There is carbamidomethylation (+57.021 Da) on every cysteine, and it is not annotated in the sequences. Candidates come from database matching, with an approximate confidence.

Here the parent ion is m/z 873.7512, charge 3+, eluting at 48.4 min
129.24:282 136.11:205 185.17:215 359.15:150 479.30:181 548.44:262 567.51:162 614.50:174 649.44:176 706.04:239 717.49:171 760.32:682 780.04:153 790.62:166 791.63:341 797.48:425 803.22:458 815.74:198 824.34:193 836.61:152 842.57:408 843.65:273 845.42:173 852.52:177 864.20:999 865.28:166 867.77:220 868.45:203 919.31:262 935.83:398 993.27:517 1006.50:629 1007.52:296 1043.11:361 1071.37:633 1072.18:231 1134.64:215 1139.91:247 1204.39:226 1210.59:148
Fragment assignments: Y immonium 136.11; a2 185.17; b4 479.30; y4 548.44; y10^2 649.44; y11^2 706.04; y20^3 760.32; y6 790.62; y13^2 791.63; y21^3 803.22; y14^2 842.57; precursor-H2O^3 867.77; y7 919.31; y16^2 935.83; y17^2 993.27; y8 1006.50; y8 13C 1007.52; y19^2 1071.37; y9 1134.64; y20^2 1139.91; y21^2 1204.39
Peptide call: LVEHGVN[Deamidated]ADTGDLYKSENQPFER
Probability correct: 90%
Close rivals: n/a
Modified residues: deamidation on N7
Chemical formula: C113H171N31O41
Theoretical neutral mass: 2618.2249 Da
Error: +2.6 ppm
Explained intensity: 59%
Cleavages seen: 14 of 22
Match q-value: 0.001
Precursor neutral mass: 2618.232 Da
Residues whose order the peaks leave open: L1-V2, G5-V6, A8-D9, G11-D12, N18-Q19, P20-R23

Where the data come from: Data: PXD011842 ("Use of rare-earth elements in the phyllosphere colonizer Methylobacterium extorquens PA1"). Sample source (organism): Methylorubrum extorquens PA1. For digestion, trypsin was used. The spectra come from Orbitrap Fusion, and fragmentation was by HCD. Fragment m/z values are accurate only to about 0.5.